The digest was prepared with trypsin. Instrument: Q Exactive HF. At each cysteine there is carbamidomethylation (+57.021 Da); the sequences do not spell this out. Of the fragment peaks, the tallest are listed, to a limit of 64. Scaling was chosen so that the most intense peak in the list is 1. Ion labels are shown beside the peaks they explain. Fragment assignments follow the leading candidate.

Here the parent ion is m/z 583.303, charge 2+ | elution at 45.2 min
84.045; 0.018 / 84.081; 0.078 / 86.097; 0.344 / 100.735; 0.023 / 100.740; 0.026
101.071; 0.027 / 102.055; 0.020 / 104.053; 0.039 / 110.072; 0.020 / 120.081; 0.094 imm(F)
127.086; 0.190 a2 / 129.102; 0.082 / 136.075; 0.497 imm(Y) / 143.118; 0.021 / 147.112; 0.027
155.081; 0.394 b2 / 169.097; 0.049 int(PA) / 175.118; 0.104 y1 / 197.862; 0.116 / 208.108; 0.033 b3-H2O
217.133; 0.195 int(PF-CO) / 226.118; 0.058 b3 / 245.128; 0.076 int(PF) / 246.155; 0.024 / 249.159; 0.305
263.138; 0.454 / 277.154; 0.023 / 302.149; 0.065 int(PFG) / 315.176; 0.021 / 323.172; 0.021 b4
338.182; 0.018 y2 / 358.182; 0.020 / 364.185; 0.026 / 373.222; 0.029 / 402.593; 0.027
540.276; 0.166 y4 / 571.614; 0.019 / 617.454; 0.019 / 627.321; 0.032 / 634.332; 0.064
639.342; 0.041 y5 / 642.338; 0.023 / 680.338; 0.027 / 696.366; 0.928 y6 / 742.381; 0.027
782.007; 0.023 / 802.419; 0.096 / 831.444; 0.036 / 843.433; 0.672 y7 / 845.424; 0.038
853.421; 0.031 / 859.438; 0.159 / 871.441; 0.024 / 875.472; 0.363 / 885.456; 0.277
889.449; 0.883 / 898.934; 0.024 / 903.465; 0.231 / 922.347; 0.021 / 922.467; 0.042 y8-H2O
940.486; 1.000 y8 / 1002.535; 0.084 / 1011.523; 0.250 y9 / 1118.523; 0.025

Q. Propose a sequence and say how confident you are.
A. GPAPFGVTTYR
Confidence: 99%
Likely interfering peptide: YLSNRPATPF, 2+, precursor 583.30. Ions: y2 (263.138), b2 (277.154), b3 (364.185), b5 (634.332), b7 (802.419), y8 (889.449), b8 (903.465), y9 (1002.535)